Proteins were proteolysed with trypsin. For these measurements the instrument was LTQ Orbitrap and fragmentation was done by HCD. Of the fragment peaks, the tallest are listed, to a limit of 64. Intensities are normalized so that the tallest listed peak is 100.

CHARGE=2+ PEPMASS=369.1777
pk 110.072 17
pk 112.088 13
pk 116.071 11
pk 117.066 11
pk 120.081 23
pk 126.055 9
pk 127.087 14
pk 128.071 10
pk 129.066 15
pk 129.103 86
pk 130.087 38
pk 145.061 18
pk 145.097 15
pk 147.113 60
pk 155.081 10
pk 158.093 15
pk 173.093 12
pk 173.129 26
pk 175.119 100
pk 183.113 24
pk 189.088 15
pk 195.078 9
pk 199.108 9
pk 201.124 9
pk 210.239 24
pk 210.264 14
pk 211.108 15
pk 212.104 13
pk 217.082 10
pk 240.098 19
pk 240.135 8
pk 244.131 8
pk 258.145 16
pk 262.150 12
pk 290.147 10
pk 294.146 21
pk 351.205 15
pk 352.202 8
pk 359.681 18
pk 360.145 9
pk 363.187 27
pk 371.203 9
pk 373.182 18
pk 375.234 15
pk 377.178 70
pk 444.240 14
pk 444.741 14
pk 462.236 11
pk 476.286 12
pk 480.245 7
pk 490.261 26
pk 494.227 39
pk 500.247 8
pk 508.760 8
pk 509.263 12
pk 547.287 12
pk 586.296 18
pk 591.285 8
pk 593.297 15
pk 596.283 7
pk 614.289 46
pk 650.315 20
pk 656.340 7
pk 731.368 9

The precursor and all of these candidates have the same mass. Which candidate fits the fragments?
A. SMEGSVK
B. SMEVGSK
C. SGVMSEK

Option C. Number of matched b and y ions: 2 for A, 2 for B and 7 for C.

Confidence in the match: 99%
Interpreted peaks: a2 (117.07), y1-18 (129.10), y1-17 (130.09), b2 (145.06), y1 (147.11), b3 (244.13), y2-18 (258.15), y3 (363.19), y4 (494.23), y5 (593.30), y6 (650.32)